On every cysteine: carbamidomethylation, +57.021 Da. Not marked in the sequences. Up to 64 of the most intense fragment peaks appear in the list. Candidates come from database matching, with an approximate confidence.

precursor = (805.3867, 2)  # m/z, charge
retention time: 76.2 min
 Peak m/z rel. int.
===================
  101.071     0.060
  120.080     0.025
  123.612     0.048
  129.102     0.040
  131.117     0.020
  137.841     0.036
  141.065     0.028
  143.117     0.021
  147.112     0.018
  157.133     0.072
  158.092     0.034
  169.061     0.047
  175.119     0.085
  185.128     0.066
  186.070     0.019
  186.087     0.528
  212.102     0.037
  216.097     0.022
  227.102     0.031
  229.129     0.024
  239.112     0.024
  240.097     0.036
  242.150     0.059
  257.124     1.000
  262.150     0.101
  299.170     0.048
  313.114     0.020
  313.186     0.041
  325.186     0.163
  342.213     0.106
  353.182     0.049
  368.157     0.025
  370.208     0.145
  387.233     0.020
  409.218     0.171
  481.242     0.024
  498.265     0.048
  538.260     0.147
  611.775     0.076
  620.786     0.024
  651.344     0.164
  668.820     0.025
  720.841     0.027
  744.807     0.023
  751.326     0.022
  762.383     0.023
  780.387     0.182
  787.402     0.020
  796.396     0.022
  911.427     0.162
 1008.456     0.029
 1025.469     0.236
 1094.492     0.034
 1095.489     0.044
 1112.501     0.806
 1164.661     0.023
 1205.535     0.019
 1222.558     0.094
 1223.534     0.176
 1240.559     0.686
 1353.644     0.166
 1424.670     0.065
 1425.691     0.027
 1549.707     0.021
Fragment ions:
175.119 y1
262.150 y2
409.218 y3
538.260 y4
651.344 y5
780.387 y6
911.427 y7
1025.469 y8
1112.501 y9
1240.559 y10
620.786 y10^2
1353.644 y11
1424.670 y12
186.087 b2
257.124 b3
370.208 b4
498.265 b5
762.383 y6-H2O
1094.492 y9-H2O
1222.558 y10-H2O
1223.534 y10-NH3
611.775 y10-H2O^2
169.061 b2-NH3
239.112 b3-H2O
240.097 b3-NH3
353.182 b4-NH3
481.242 b5-NH3
158.092 a2
229.129 a3
342.213 a4
157.133 internal-AL-CO
185.128 internal-AL
216.097 internal-QS
242.150 internal-LQ
299.170 internal-NAL
313.186 internal-ALQ
101.071 imm. Q
120.080 imm. F
1095.489 y9-H2O 13C
Suggested sequence: ANALQSNMELEFSR, probability 99%
Modifications: none; Monoisotopic mass: 1608.7566 Da; Share of listed intensity explained: 88%; Bonds covered: 12 of 13; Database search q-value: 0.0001; Protein: aconitate hydratase (AXG93_1409s1050, A0A176WHX0); Taxon: Marchantia polymorpha; Measured neutral mass: 1608.759 Da; Residues the ladder does not order: A1-N2

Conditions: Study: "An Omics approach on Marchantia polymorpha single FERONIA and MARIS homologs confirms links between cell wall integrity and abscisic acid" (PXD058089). Sample origin: Marchantia polymorpha. Conditions of this sample: run type: fraction series; material: thallus with rhizoids; pooled conditions: Tak-1, Tak-2, Mpfer-1, Mpmri-1; extract: strong cation exchange fractionation; fraction: SCX fraction 7. Peptides were produced with trypsin as the protease. The mass spectrometer used was Q Exactive Plus, with HCD as the fragmentation method.